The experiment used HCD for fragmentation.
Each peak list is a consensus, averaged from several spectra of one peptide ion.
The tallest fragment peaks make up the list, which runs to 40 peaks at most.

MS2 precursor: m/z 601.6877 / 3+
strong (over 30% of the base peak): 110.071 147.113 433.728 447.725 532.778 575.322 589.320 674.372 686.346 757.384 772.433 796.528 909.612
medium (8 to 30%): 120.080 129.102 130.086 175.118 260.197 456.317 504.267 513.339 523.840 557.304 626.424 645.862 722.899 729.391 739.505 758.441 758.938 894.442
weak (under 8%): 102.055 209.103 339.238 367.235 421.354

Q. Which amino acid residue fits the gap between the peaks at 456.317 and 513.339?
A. The difference is 57.022, which corresponds to glycine (G), residue mass 57.021.

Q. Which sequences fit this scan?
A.
1. RLSAEEAHLGILGPVIK (very high)

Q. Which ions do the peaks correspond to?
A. b8^2 = 447.725; b7 = 757.384; immonium H = 110.071; b13^2 = 674.372; b10^2 = 532.778; y8 = 796.528; b15^2 = 772.433; b11^2 = 589.320; y9 = 909.612; y1 = 147.113; b6 = 686.346; y1-H2O = 129.102; y2 = 260.197; b9^2 = 504.267; y6 = 626.424; y5 = 513.339; y1-NH3 = 130.086; b12^2 = 645.862; b8 = 894.442; y4 = 456.317; y10^2 = 523.840; b5 = 557.304; a7 = 729.391; b14^2 = 722.899; y7 = 739.505; internal-LGPV = 367.235; immonium E = 102.055; internal-AH = 209.103